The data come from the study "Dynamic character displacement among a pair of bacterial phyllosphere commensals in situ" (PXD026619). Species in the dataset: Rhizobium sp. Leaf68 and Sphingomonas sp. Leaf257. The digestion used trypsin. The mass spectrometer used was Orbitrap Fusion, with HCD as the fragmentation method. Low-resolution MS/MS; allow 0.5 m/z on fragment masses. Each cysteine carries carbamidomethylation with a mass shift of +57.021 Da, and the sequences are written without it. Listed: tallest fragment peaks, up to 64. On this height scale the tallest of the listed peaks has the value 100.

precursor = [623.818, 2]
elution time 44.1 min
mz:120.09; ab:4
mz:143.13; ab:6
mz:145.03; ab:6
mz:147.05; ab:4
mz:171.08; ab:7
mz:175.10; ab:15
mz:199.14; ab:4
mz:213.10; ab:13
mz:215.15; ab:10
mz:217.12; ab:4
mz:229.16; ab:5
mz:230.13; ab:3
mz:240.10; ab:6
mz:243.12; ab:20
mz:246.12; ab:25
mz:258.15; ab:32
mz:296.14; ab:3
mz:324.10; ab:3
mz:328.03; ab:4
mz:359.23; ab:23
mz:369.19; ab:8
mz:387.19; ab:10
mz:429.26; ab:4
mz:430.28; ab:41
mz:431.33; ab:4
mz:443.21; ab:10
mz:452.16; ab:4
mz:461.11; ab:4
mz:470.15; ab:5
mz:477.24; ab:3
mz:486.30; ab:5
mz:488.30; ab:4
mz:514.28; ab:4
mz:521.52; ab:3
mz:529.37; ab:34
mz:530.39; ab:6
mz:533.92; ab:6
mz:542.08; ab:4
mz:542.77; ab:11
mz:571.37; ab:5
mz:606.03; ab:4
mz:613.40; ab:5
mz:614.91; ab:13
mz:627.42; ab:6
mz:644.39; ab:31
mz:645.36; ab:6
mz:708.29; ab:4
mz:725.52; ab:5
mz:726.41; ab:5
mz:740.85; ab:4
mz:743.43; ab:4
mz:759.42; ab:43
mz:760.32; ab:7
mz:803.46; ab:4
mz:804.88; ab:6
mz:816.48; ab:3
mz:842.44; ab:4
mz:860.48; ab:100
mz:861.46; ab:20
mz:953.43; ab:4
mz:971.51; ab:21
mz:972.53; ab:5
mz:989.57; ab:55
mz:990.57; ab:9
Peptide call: SGLETDDVAIAR
Certainty: 98%
Alternative assignments: none in contention
Molecular formula: C51H87N15O21 | Calculated mass: 1245.6201 Da | Explained intensity: 75% | Backbone bonds with an ion: 10 of 11 | Precursor neutral mass: 1245.621 Da | Stretches of unproven order: S1-G2
Matched peaks:
mz,ion
145.03,b(2)
175.10,y(1)
229.16,y(2)-NH3
240.10,b(3)-H2O
246.12,y(2)
258.15,b(3)
359.23,y(3)
369.19,b(4)-H2O
387.19,b(4)
430.28,y(4)
431.33,y(4) isotope
470.15,b(5)-H2O
488.30,b(5)
529.37,y(5)
530.39,y(5) isotope
542.77,y(10)-H2O^2+
614.91,prec-H2O^2+
627.42,y(6)-NH3
644.39,y(6)
645.36,y(6) isotope
759.42,y(7)
760.32,y(7) isotope
842.44,y(8)-H2O
860.48,y(8)
861.46,y(8) isotope
971.51,y(9)-H2O
989.57,y(9)
990.57,y(9) isotope